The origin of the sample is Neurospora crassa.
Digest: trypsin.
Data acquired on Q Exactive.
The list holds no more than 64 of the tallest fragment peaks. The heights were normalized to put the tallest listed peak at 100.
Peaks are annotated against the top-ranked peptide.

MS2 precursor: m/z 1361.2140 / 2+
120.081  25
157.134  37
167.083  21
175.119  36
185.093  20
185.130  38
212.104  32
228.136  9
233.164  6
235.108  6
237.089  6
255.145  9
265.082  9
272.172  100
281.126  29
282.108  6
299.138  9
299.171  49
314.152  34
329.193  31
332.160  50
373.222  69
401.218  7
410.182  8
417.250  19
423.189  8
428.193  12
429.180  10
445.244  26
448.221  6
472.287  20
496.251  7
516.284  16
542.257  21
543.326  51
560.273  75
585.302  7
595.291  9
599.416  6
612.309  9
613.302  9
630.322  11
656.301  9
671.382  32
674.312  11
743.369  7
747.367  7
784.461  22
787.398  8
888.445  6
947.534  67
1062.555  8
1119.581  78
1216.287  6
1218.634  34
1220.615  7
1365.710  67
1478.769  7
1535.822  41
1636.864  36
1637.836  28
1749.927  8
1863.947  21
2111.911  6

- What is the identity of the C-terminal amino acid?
  Residue: arginine (R).

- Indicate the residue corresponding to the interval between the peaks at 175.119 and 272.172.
  Difference 97.053, in line with proline (P) (residue mass 97.053).

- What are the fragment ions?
  175.12 → y1
272.17 → y2
373.22 → y3
472.29 → y4
543.33 → y5
671.38 → y6
784.46 → y7
947.53 → y8
1062.56 → y9
1119.58 → y10
1218.63 → y11
1365.71 → y12
1535.82 → y14
1636.86 → y15
1749.93 → y16
185.13 → b2
299.17 → b3
630.32 → b6
255.15 → y2-NH3
612.31 → b6-H2O
613.30 → b6-NH3
157.13 → a2
167.08 → internal PS-H2O
185.09 → internal PS
212.10 → internal NP
228.14 → internal IN
235.11 → internal SF
314.15 → internal PSF-H2O
332.16 → internal PSF
417.25 → internal GIFV
445.24 → internal PSFL
560.27 → internal PSFLD
120.08 → F immonium

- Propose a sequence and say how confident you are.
  AINPSFLDGGLTGIFVGDYLQAVTPR
Assignment confidence: high, 99%
Could also be: none

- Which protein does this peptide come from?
  Mitochondrial import receptor subunit tom40 (tom40, P24391), residues 161 to 186.